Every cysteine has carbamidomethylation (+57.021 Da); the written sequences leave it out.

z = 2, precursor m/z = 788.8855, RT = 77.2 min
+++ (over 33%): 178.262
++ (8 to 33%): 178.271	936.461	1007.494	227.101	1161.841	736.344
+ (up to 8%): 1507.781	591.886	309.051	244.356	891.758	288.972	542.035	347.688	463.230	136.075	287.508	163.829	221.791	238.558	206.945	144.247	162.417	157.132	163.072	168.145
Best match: [Acetyl]-TSPEIASLSWGQMK
Certainty: fairly confident, 90%
Other possibilities: none
Formula: C69H109N17O23S
Monoisotopic mass: 1575.7603 Da
Error: -2.4 ppm
Intensity explained: 14%
Bond coverage: 4 of 13
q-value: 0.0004
Order not fixed by the main ion series: T1-I5, S7-L8, S9-W10, G11-K14
Fragment assignments:
463.230  y4+
736.344  y6+
936.461  y8+
1007.494  y9+

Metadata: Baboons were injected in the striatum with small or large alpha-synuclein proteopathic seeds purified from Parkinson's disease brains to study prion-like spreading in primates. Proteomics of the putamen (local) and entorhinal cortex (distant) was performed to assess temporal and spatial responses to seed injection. Sample details: organism: Papio (baboon). Protease used: trypsin. MS/MS on Orbitrap Fusion Lumos, fragmentation by HCD.